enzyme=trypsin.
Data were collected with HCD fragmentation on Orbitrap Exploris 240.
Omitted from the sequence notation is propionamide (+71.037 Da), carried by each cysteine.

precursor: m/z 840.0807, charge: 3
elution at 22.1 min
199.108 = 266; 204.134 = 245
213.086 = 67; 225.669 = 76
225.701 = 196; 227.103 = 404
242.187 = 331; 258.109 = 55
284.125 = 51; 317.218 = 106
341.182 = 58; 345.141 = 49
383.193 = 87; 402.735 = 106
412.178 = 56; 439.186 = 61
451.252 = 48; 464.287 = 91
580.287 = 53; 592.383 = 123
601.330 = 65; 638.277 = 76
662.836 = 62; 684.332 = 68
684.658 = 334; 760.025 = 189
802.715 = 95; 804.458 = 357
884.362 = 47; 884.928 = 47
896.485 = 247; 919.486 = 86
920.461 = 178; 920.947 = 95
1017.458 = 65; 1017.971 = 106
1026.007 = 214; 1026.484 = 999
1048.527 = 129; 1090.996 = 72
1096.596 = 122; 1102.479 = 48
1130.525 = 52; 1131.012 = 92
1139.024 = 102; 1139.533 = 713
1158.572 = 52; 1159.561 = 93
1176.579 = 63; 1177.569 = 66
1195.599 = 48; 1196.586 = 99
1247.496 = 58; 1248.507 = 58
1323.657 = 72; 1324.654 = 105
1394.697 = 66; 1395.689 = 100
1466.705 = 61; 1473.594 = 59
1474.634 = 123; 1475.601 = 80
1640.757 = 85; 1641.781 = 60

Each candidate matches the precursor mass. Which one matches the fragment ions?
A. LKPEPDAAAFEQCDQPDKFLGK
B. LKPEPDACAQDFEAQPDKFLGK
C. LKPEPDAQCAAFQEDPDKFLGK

LKPEPDAQCAAFQEDPDKFLGK, labeled C. b and y ions matched to peaks: 8 for A, 9 for B and 13 for C.

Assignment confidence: almost certain
Peak labels: 204.13 y2, 242.19 b2, 284.13 internal-PDA, 317.22 y3, 341.18 internal-PDK, 402.74 y7 2+, 439.19 internal-PEPD, 451.25 b4-NH3, 464.29 y4, 580.29 y10-NH3 2+, 592.38 y5, 601.33 internal-PDKFL, 638.28 internal-PEPDAQ, 804.46 y7, 919.49 y8, 1017.46 y18-NH3 2+, 1048.53 y9, 1130.53 y20-NH3 2+, 1139.02 y20 2+, 1158.57 y10-H2O, 1159.56 y10-NH3, 1176.58 y10, 1177.57 b11-H2O, 1323.66 y11, 1324.65 y11 M+1, 1394.70 y12, 1395.69 y12 M+1